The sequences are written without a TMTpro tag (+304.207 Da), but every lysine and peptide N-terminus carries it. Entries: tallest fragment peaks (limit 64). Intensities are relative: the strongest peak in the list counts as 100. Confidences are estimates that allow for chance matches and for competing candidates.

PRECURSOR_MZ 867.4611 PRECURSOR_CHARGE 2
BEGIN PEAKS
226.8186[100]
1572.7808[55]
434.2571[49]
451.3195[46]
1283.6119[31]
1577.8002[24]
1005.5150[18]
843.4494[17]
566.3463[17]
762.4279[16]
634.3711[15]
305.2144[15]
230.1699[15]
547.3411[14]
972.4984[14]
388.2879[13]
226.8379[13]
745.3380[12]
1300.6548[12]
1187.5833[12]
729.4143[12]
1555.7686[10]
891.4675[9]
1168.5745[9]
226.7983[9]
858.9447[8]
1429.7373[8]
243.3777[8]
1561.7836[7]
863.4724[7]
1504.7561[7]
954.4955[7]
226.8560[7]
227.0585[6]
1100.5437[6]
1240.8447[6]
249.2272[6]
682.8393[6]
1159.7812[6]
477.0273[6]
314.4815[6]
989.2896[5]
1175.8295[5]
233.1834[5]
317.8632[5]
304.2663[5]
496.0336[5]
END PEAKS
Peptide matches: {"ELSQENYDK": "99%"}
Modified residues: only the fixed ones
Matched intensity: 48%
Bonds covered: 8 of 8
Neutral mass: 1732.908 Da
Marked peaks:
* 451.32 = y1
* 566.35 = y2
* 729.41 = y3
* 843.45 = y4
* 972.50 = y5
* 1100.54 = y6
* 1187.58 = y7
* 1300.65 = y8
* 434.26 = b1
* 547.34 = b2
* 634.37 = b3
* 762.43 = b4
* 891.47 = b5
* 1005.52 = b6
* 1168.57 = b7
* 1283.61 = b8
* 954.50 = y5-H2O
* 863.47 = a5
* 858.94 = p-NH3(2+)
* 305.21 = whole tag

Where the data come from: The sample comes from Bdellovibrio bacteriovorus HD100. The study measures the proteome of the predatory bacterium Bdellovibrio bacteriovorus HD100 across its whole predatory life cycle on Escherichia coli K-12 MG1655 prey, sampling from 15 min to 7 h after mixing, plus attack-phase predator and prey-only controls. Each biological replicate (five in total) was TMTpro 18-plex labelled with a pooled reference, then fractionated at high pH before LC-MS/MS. Experimental condition: strain: HD100 and K-12 MG1655; material: cell pellet; genotype: wild type; medium: Ca/HEPES buffer. The sample was digested using trypsin. Instrument of acquisition: Orbitrap Fusion Lumos.